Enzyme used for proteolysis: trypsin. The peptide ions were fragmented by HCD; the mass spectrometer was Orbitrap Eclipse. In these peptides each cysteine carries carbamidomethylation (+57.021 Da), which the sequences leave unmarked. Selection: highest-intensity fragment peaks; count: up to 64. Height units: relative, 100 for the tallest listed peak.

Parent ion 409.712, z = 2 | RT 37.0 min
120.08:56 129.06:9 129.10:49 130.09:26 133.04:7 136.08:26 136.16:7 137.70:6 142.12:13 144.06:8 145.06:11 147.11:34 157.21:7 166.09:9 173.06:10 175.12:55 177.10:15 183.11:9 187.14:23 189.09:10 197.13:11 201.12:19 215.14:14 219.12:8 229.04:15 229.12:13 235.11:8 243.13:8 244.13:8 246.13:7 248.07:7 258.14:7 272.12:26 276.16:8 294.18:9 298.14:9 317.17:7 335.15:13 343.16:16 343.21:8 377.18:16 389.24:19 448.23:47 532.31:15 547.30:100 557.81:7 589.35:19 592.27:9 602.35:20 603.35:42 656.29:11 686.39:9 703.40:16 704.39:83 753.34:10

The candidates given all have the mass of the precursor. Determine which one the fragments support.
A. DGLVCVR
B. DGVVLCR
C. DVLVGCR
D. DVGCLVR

The answer is DGVVLCR, option B. Ion types: b and y; matched: 3 for A, 7 for B, 4 for C and 4 for D.

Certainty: near certain
What each peak is:
m/z 175.12: y1
m/z 335.15: y2
m/z 448.23: y3
m/z 547.30: y4
m/z 703.40: y6
m/z 173.06: b2
m/z 272.12: b3
m/z 145.06: a2
m/z 244.13: a3
m/z 133.04: immonium C(cam)